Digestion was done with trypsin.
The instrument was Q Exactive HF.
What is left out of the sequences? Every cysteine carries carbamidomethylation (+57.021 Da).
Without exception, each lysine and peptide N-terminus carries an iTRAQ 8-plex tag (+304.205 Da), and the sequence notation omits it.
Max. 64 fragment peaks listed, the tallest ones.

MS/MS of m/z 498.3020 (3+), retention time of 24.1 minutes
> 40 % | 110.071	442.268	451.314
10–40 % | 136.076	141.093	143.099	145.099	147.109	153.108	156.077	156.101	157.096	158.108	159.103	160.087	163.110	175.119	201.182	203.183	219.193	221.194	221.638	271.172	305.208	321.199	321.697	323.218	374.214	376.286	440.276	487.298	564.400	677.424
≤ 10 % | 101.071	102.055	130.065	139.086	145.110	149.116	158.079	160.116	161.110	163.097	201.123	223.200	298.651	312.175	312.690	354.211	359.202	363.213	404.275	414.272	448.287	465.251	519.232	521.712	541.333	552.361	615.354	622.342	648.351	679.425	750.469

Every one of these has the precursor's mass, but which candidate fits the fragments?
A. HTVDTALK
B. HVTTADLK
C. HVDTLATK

B fits best. Counting the matched b and y ions gives 6 for A, 10 for B and 6 for C.

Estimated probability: 99%
Marked peaks:
451.314 y1
564.400 y2
679.425 y3
750.469 y4
442.268 b1
221.638 b1²⁺
541.333 b2
271.172 b2²⁺
321.697 b3²⁺
465.251 b6²⁺
312.690 b3-H2O²⁺
363.213 b4-H2O²⁺
414.272 a1
110.071 immonium H
305.208 cleaved tag